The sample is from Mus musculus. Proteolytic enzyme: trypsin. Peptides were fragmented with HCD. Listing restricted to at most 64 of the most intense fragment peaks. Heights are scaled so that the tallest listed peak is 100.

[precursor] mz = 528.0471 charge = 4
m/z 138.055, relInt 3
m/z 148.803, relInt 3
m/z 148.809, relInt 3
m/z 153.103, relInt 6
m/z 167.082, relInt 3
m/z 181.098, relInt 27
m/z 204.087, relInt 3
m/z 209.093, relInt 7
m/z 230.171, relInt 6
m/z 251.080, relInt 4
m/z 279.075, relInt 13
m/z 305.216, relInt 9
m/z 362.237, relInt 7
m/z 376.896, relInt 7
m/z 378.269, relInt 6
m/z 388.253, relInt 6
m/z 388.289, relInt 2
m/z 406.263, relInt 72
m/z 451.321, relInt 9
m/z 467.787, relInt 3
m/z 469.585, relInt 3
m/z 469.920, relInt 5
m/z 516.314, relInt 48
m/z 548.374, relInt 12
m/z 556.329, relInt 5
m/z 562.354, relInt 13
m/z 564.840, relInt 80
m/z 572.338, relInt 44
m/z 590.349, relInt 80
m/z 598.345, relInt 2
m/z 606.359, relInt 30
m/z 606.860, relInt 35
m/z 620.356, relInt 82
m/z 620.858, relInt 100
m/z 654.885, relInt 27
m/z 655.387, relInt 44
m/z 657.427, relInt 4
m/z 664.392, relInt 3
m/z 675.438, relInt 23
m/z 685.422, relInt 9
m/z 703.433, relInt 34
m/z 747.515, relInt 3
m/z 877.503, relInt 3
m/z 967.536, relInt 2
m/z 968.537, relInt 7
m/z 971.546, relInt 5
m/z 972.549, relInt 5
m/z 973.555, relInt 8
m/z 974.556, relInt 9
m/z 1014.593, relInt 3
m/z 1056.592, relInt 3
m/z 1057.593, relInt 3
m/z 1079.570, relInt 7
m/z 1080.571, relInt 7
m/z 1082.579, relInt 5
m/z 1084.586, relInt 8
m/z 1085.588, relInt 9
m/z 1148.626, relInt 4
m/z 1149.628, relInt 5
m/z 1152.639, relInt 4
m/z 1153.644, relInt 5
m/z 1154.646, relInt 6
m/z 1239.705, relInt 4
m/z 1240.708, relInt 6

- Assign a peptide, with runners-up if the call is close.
  (tmtpro)-TPSLPT(ph)PPTREPK(tmtpro)
ID confidence: very strong
Could also be: none found

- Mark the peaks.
  b3 at 590.349, y7++ at 564.840, b1 at 406.263, y6++ at 516.314, b3-H2O at 572.338, y8-H3PO4++ isotope at 606.860, b4 at 703.433, y8-H3PO4++ at 606.359, y9-H3PO4++ at 654.885, a4 at 675.438, a3 at 562.354, int. PT(ph) at 279.075, y2 at 548.374, b4-H2O at 685.422, y1 at 451.321, tag ion at 305.216, y7+++ at 376.896, a1 at 378.269, y7-NH3++ at 556.329, int. PT(ph)-CO at 251.080, y5++ at 467.787, y6-NH3 at 1014.593, y9+++ at 469.585

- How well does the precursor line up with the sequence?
  We calculate m/z 528.0455, so the error is +3.1 ppm.

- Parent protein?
  Microtubule-associated protein tau (Mapt, P10637), residues 504 to 516.

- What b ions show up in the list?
  b1, b3 and b4.

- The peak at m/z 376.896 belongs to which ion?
  m/z 376.896 is labelled y7+++, which refers to the last 7 residues (PPTREPK), charge 3+.